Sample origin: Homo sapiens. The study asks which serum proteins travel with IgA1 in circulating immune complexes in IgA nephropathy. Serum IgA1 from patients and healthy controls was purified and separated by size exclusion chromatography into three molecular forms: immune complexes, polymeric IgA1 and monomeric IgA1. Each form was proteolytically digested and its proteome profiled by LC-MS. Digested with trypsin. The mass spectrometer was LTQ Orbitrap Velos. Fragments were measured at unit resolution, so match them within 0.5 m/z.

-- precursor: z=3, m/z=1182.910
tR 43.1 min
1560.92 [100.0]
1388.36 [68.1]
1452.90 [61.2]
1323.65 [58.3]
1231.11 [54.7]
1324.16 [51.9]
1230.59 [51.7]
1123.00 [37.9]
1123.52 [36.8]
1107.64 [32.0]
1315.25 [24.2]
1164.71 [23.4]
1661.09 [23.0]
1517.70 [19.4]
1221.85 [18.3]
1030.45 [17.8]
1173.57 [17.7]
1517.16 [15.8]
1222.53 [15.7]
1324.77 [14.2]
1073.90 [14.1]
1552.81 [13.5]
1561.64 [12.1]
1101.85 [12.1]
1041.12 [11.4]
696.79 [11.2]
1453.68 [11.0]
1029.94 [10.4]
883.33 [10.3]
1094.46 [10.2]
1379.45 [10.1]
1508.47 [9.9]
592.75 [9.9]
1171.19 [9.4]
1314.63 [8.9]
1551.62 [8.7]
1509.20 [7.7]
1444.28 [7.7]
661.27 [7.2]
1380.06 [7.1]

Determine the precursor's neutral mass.
From (m/z − 1.00728) × 3 we get 3545.708 Da.

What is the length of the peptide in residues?
It contains 31 residues.

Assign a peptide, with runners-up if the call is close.
* ILTVSEEEWNTGETYTCVVAHEALPNRVTER, almost certain

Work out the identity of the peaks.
{"y11^2": 661.27, "y12^2": 696.79, "y18^2": 1030.45, "y27^3": 1041.12, "y28^3": 1073.90, "y19^2": 1094.46, "y29^3": 1107.64, "y20^2": 1123.00, "y21-H2O^2": 1164.71, "y22-H2O^2": 1221.85, "y22^2": 1230.59, "y23-H2O^2": 1314.63, "y23^2": 1323.65, "y24-NH3^2": 1380.06, "y24^2": 1388.36, "y25^2": 1452.90, "y26-H2O^2": 1508.47, "y26^2": 1517.70, "y27^2": 1560.92, "y29^2": 1661.09}

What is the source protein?
Immunoglobulin heavy constant mu (IGHM, P01871), residues 397 to 427.